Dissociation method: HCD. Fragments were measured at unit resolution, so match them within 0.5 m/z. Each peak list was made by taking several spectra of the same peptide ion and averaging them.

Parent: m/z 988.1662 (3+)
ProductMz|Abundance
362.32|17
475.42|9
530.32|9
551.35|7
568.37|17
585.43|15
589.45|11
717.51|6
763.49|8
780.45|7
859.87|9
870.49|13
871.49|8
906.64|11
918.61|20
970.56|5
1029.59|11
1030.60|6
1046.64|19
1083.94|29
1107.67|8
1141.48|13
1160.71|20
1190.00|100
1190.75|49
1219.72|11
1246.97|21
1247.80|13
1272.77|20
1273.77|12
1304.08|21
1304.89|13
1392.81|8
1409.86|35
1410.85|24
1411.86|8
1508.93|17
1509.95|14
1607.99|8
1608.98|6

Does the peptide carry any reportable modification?
No, there is none to report.

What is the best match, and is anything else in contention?
DLQNNPDMWLQVVHILQNSQNLNTK, 99%

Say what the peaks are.
362.32  y3+
475.42  y4+
589.45  y5+
717.51  y6+
918.61  y8+
1046.64  y9+
1272.77  y11+
1409.86  y12+
1508.93  y13+
1607.99  y14+
1083.94  y18++
1141.48  y19++
1190.00  y20++
1246.97  y21++
1304.08  y22++
585.43  b5+
1029.59  y9-NH3+
1392.81  y12-NH3+
568.37  b5-NH3+
780.45  b7-NH3+
1030.60  y9-NH3+ 13C
1273.77  y11+ 13C
1410.85  y12+ 13C
1509.95  y13+ 13C
1608.98  y14+ 13C

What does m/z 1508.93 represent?
The peak at m/z 1508.93 belongs to y13+, i.e. the last 13 residues (VHILQNSQNLNTK), charge 1+.

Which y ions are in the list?
y3, y4, y5, y6, y8, y9, y11, y12, y13, y14, y18, y19, y20, y21 and y22.

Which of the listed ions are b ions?
b5.